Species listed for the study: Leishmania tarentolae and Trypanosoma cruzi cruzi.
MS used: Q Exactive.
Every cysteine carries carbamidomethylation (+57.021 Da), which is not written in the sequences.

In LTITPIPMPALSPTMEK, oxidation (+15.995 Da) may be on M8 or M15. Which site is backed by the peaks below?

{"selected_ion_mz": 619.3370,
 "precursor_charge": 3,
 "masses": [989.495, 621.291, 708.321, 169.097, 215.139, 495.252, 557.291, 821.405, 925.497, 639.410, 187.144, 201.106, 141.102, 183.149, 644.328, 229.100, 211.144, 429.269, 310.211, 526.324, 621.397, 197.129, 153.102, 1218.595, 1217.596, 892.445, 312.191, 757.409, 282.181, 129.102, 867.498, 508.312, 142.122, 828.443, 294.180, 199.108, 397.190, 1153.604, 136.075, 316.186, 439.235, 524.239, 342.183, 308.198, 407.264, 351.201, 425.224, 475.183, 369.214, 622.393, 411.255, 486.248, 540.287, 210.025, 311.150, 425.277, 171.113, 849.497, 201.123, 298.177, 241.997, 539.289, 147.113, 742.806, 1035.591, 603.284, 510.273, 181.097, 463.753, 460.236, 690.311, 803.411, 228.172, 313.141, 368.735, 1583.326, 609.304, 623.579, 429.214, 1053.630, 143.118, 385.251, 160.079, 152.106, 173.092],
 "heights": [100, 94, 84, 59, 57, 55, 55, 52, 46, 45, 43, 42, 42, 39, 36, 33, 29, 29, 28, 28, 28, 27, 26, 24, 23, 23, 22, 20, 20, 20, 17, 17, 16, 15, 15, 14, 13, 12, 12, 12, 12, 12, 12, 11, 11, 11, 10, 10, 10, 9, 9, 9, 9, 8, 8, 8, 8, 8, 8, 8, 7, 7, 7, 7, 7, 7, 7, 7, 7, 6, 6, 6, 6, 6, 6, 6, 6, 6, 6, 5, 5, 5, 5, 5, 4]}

The ion evidence from y5+ at 621.291, y6+ at 708.321 and y9+ at 989.495 matches a modified M15 and not a modification on M8. Modified at M15: LTITPIPMPALSPTM[+15.9949]EK.

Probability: 0.99
Annotated peaks:
* 129.102 = y1-H2O+
* 141.102 = int. PA-CO
* 147.113 = y1+
* 169.097 = int. PA
* 171.113 = int. TP-CO
* 181.097 = int. TP-H2O
* 183.149 = int. PI-CO
* 187.144 = a2+
* 197.129 = b2-H2O+
* 199.108 = int. TP
* 201.106 = int. PM-CO
* 201.123 = int. LS
* 211.144 = int. PI
* 215.139 = b2+
* 229.100 = int. PM
* 282.181 = int. PAL
* 294.180 = int. ITP-H2O
* 298.177 = int. LSP
* 308.198 = int. PIP
* 310.211 = b3-H2O+
* 311.150 = y5++
* 312.191 = int. ITP
* 316.186 = int. TIT
* 342.183 = int. IPM
* 369.214 = int. PALS
* 397.190 = int. PMPA
* 411.255 = b4-H2O+
* 425.277 = int. ITPI
* 429.269 = b4+
* 439.235 = int. PIPM
* 460.236 = y4-CH4SO+
* 475.183 = int. PTM[+15.9949]E
* 486.248 = y9-H2O++
* 495.252 = y9++
* 508.312 = b5-H2O+
* 510.273 = int. PMPAL
* 524.239 = y4+
* 526.324 = b5+
* 557.291 = y5-CH4SO+
* 603.284 = y5-H2O+
* 609.304 = y11++
* 621.291 = y5+
* 621.397 = b6-H2O+
* 622.393 = b6-H2O+ isotope
* 639.410 = b6+
* 644.328 = y6-CH4SO+
* 690.311 = y6-H2O+
* 708.321 = y6+
* 757.409 = y7-CH4SO+
* 821.405 = y7+
* 828.443 = y8-CH4SO+
* 849.497 = b8-H2O+
* 867.498 = b8+
* 892.445 = y8+
* 925.497 = y9-CH4SO+
* 989.495 = y9+
* 1035.591 = b10+
* 1153.604 = y11-CH4SO+
* 1217.596 = y11+
* 1218.595 = y11+ isotope